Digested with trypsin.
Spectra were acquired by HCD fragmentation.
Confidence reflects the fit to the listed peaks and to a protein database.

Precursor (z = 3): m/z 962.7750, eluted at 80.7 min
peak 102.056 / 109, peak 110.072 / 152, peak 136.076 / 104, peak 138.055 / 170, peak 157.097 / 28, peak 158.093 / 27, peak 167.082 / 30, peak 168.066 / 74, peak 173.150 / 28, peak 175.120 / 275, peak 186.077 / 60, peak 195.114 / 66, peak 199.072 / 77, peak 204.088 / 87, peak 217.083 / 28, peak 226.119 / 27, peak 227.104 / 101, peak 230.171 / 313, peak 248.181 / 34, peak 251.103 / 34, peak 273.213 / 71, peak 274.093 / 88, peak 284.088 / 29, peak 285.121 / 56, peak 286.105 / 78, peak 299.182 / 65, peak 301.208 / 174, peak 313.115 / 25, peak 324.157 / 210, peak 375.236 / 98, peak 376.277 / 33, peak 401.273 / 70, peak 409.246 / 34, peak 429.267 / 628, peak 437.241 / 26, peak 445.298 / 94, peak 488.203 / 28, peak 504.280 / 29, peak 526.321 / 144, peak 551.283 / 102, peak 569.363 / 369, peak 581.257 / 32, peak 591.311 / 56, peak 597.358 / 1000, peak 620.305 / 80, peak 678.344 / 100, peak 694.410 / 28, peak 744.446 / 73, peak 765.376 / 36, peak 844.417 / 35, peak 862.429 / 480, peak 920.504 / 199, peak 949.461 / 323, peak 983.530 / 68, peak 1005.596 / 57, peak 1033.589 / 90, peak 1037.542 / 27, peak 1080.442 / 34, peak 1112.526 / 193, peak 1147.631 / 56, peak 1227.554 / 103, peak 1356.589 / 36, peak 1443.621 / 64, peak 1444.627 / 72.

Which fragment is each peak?
175.12 → y1+
375.24 → y3+
504.28 → y4+
591.31 → y5+
678.34 → y6+
765.38 → y7+
862.43 → y8+
949.46 → y9+
1112.53 → y10+
1227.55 → y11+
1356.59 → y12+
1443.62 → y13+
301.21 → b1+
429.27 → b2+
526.32 → b3+
597.36 → b4+
694.41 → b5+
920.50 → b7+
1033.59 → b8+
1147.63 → b9+
158.09 → y1-NH3+
844.42 → y8-H2O+
273.21 → a1+
401.27 → a2+
569.36 → a4+
1005.60 → a8+
195.11 → PP internal
199.07 → ES-H2O internal
217.08 → ES internal
226.12 → QP internal
227.10 → PE internal
251.10 → YS internal
324.16 → PPE internal
437.24 → PPEL internal
488.20 → PSSSE internal
551.28 → PPELN internal
102.06 → imm E
136.08 → imm Y
230.17 → cleaved tag
1444.63 → y13+ 13C

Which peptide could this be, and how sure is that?
[TMT6plex]-AQPAPPELNS[Phospho]ESEDYSPSSSETVR - 85%; alternatively [TMT6plex]-AQPAPPELNSES[Phospho]EDYSPSSSETVR - 10%

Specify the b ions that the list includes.
b1, b2, b3, b4, b5, b7, b8 and b9.

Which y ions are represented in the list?
y1, y3, y4, y5, y6, y7, y8, y9, y10, y11, y12 and y13.

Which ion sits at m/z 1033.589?
The peak at m/z 1033.589 belongs to b8+, i.e. the first 8 residues (AQPAPPEL), charge 1+.